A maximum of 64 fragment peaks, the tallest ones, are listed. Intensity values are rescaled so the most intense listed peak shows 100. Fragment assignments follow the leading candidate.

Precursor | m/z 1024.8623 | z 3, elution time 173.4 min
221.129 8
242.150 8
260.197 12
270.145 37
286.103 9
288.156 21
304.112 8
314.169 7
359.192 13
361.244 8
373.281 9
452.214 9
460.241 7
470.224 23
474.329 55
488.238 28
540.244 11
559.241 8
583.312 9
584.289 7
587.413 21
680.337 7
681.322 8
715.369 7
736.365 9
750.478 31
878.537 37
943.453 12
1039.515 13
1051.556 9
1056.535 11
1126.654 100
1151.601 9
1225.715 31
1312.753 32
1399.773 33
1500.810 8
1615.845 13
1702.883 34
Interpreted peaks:
internal IQ 242.150
y2 260.197
b3-H2O 270.145
internal SDT-H2O 286.103
b3 288.156
internal SDT 304.112
internal IAE 314.169
b4 359.192
y3 373.281
a5 460.241
b5-H2O 470.224
y4 474.329
b5 488.238
internal TFQY 540.244
b6-H2O 583.312
y5 587.413
b7 715.369
y6 750.478
y7 878.537
b9 943.453
b10-NH3 1039.515
b10 1056.535
y9 1126.654
y10 1225.715
y11 1312.753
y12 1399.773
y14 1615.845
y15 1702.883
Best hit: SSIAELNNNIQSVSDTSSVTFQYLTLLK
Match probability: 99%
PTMs: none | Calculated mass: 3071.5663 Da | Explained intensity: 88% | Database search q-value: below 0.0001 | Observed mass: 3071.565 Da | Order taken from the database: S1-I3, L6-N7, Q11-V13, D15-T16, T20-F21, L27-K28

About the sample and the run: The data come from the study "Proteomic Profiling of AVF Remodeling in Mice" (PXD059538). Derived from Mus musculus. Sample details: material: inferior vena cava tissue; time: postoperative day 7. Digest: trypsin. The instrument in this experiment was Q Exactive HF.